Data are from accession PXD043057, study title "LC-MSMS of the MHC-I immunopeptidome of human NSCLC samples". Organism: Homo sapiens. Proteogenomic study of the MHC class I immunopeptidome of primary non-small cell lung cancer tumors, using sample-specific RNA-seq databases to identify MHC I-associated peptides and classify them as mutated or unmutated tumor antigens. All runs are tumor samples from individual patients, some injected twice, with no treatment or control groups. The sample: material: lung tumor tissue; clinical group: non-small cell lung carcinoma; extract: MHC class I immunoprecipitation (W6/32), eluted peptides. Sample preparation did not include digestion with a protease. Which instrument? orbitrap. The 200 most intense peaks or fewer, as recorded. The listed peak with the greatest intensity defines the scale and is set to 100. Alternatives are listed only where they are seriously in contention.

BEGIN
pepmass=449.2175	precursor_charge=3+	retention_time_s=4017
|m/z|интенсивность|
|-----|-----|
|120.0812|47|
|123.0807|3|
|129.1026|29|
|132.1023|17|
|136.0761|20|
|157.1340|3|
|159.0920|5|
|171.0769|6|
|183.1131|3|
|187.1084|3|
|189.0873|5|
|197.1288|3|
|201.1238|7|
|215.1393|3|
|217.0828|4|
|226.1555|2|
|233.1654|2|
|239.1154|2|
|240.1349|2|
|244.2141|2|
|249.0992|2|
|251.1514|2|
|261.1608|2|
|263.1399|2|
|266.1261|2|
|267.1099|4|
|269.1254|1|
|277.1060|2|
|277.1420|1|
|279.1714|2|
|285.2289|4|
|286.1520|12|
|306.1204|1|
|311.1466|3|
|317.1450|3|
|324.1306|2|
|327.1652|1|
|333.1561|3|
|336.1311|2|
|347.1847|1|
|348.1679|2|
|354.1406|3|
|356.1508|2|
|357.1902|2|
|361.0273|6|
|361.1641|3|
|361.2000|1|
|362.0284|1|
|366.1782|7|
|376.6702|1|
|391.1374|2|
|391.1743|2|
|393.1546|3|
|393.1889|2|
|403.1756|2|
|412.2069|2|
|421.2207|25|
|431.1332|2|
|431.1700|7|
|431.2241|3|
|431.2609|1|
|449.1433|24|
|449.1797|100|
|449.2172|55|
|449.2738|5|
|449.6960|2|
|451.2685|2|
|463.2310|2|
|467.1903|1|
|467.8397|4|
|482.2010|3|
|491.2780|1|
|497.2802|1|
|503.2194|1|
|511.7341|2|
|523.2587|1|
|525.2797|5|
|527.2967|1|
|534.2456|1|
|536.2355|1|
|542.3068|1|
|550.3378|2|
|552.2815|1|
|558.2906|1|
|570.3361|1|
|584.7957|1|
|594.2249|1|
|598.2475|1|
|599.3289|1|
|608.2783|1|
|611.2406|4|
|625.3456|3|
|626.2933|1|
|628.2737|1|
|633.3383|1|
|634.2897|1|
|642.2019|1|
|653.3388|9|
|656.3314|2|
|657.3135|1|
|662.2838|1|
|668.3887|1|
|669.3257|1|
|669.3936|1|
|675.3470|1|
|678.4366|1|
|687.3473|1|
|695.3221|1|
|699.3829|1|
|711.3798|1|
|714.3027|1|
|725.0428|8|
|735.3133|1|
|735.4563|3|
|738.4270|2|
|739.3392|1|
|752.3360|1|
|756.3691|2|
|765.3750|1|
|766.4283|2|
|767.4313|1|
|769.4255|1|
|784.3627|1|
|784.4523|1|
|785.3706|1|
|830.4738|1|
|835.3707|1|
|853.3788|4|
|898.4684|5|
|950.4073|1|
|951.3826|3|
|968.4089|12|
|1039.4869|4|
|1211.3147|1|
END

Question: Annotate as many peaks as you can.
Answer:
132.1023 y1 +L
279.1714 y2 +F
217.0828 b2 +SE
354.1406 b3 +H
482.2010 b4 +Q
611.2406 b5 +E
739.3392 b6 +K
853.3788 b7 +N
968.4089 b8 +D
534.2456 b9^2 +V
261.1608 y2-H2O
336.1311 b3-H2O
361.1641 b6-H2O^2
835.3707 b7-H2O
950.4073 b8-H2O
951.3826 b8-NH3
189.0873 a2
449.2172 parent^3
120.0812 immonium F

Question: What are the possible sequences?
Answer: SEHQEKNDVFL (0.99)

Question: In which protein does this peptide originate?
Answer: Zinc finger protein 770 (ZNF770, Q6IQ21), residues 614 to 624.